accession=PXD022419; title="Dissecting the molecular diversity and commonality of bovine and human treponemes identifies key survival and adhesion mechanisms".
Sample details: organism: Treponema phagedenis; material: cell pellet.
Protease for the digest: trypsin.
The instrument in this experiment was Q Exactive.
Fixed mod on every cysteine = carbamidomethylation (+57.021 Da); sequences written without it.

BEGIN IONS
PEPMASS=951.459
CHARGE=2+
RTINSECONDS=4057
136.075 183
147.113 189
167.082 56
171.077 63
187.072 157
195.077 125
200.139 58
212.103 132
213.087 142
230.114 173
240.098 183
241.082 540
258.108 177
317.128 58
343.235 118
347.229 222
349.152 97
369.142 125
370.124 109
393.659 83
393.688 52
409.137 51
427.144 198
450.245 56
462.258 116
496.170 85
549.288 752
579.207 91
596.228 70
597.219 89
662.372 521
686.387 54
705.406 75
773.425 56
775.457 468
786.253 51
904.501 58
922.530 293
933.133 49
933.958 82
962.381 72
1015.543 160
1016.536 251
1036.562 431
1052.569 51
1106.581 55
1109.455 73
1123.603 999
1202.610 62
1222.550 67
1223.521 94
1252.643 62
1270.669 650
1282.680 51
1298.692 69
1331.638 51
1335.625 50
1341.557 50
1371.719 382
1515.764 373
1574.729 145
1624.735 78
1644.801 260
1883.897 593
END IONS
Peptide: QEEGSTFSNFLLSDSLK (99%)
Theoretical neutral mass: 1900.9054 Da
Bond coverage: 13 of 16
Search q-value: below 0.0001
Precursor neutral mass: 1900.903 Da
Peak identities: 1123.603 -> y10; 549.288 -> y5; 1270.669 -> y11; 241.082 -> b2-NH3; 662.372 -> y6; 775.457 -> y7; 1036.562 -> y9; 1371.719 -> y12; 1515.764 -> y14; 922.530 -> y8; 1644.801 -> y15; 347.229 -> y3; 427.144 -> b4-NH3; 147.113 -> y1; 240.098 -> b2-H2O; 258.108 -> b2; 230.114 -> a2; 187.072 -> int. EG; 369.142 -> b3-H2O; 462.258 -> y4; 370.124 -> b3-NH3; 349.152 -> int. FSN; 1223.521 -> b11-NH3; 1624.735 -> b15-H2O; 1109.455 -> b10-H2O; 962.381 -> b9-H2O; 1222.550 -> b11-H2O; 1252.643 -> y11-H2O; 904.501 -> y8-H2O; 1106.581 -> y10-NH3; 1335.625 -> b12-H2O